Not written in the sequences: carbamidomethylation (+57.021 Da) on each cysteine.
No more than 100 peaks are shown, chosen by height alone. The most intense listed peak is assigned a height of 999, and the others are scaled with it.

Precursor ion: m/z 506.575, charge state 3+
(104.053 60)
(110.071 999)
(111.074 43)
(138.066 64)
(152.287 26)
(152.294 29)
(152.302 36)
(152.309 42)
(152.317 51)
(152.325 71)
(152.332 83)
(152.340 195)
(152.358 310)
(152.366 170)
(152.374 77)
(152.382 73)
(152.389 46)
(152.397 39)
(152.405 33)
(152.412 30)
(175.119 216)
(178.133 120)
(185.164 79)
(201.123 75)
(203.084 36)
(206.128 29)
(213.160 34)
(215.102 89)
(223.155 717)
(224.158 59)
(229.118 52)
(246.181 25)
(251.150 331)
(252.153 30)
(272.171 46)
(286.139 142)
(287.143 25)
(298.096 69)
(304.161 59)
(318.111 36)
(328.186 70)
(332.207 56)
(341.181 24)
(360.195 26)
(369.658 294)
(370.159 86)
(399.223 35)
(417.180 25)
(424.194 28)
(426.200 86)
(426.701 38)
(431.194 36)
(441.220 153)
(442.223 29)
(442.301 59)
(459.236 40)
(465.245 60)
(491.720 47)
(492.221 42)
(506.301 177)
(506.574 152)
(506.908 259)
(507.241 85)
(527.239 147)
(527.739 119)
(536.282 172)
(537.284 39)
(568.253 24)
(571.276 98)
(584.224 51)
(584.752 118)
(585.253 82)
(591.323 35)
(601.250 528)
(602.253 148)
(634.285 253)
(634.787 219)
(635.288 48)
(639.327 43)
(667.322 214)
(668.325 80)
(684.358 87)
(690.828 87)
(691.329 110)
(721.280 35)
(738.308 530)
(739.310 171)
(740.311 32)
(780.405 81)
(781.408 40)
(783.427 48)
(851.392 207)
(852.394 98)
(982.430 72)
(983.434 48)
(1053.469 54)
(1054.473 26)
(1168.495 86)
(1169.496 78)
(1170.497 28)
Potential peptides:
1. HIVDAMLHCHER (prob. 0.99)
PTMs: only the fixed ones
Formula: C63H100N22O18S2
Calculated monoisotopic mass: 1516.7027 Da
Share of listed intensity explained: 79%
Neutral mass: 1516.703 Da
Order not shown by the fragments: none
Marked peaks: imm M = 104.053, imm H = 110.071, imm H 13C = 111.074, y1 = 175.119, IV-CO internal = 185.164, AM internal = 203.084, IV internal = 213.160, VD internal = 215.102, a2 = 223.155, a2 13C = 224.158, b2 = 251.150, b2 13C = 252.153, VDA internal = 286.139, VDA internal 13C = 287.143, HC internal = 298.096, y2 = 304.161, DAM internal = 318.111, IVD internal = 328.186, b3-H2O = 332.207, y5++ = 369.658, y5++ 13C = 370.159, IVDA internal = 399.223, VDAM internal = 417.180, y3-NH3 = 424.194, y6++ = 426.200, y6++ 13C = 426.701, DAML internal = 431.194, y3 = 441.220, y3 13C = 442.223, b8++ = 459.236, b4 = 465.245, y7++ = 491.720, y7++ 13C = 492.221, p+++ = 506.574, p+++ 13C = 506.908, p+++ 13C2 = 507.241, y8++ = 527.239, y8++ 13C = 527.739, b5 = 536.282, b5 13C = 537.284, y4-NH3 = 584.224, y9++ = 584.752, y9++ 13C = 585.253, y4 = 601.250, y4 13C = 602.253, y10++ = 634.285, y10++ 13C = 634.787, y10++ 13C2 = 635.288, a6 = 639.327, b6 = 667.322, b6 13C = 668.325, y11++ = 690.828, y11++ 13C = 691.329, y5-NH3 = 721.280, y5 = 738.308, y5 13C = 739.310, y5 13C2 = 740.311, b7 = 780.405, b7 13C = 781.408, y6 = 851.392, y6 13C = 852.394, y7 = 982.430, y7 13C = 983.434, y8 = 1053.469, y8 13C = 1054.473, y9 = 1168.495, y9 13C = 1169.496, y9 13C2 = 1170.497

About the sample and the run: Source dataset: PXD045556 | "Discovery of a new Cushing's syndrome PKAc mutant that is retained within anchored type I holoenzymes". Species in the dataset: Escherichia coli and Homo sapiens.